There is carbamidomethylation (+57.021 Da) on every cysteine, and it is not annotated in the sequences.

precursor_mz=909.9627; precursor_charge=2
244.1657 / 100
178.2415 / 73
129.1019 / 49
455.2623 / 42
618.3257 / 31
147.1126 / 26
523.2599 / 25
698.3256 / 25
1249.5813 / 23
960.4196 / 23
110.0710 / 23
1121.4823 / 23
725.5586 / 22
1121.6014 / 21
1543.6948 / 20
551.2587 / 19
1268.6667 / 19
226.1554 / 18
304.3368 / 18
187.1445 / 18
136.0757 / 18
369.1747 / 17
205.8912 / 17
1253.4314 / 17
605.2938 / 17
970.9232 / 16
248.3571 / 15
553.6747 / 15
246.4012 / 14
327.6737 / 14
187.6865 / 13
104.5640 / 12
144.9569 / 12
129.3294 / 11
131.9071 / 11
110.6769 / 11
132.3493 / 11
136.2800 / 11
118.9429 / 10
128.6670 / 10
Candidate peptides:
- GVEQHFDFIKYPNPK [firm]
Mods: none | Monoisotopic mass: 1817.9101 Da | Precursor mass error: +0.4 ppm | Observed mass: 1817.911 Da | Stretches of unproven order: G1-H5, D7-F8, I9-K10, P12-N13
Fragment matches:
244.1657 / 100 [y2]
178.2415 / 73 [?]
129.1019 / 49 [a2]
455.2623 / 42 [y4]
618.3257 / 31 [y5]
147.1126 / 26 [y1]
523.2599 / 25 [a5]
698.3256 / 25 [b6]
1249.5813 / 23 [?]
960.4196 / 23 [b8]
110.0710 / 23 [Imm-H]
1121.4823 / 23 [?]
725.5586 / 22 [?]
1121.6014 / 21 [y9]
1543.6948 / 20 [?]
551.2587 / 19 [b5]
1268.6667 / 19 [y10]
226.1554 / 18 [y2-H2O]
304.3368 / 18 [?]
187.1445 / 18 [?]
136.0757 / 18 [Imm-Y]
369.1747 / 17 [?]
205.8912 / 17 [?]
1253.4314 / 17 [?]
605.2938 / 17 [?]
970.9232 / 16 [?]
248.3571 / 15 [?]
553.6747 / 15 [?]
246.4012 / 14 [?]
327.6737 / 14 [?]
187.6865 / 13 [?]
104.5640 / 12 [?]
144.9569 / 12 [?]
129.3294 / 11 [?]
131.9071 / 11 [?]
110.6769 / 11 [?]
132.3493 / 11 [?]
136.2800 / 11 [?]
118.9429 / 10 [?]
128.6670 / 10 [?]

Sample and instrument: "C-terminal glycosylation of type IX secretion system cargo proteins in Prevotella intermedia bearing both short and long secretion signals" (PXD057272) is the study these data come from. The sample is from Prevotella intermedia ATCC 25611 = DSM 20706. Experimental condition: strain: ATCC 25611; medium: brain-heart infusion and tryptic soy broth with hemin, vitamin K and cysteine; time: 24 h growth. The proteins had been digested by trypsin. Recorded on Orbitrap Fusion Lumos.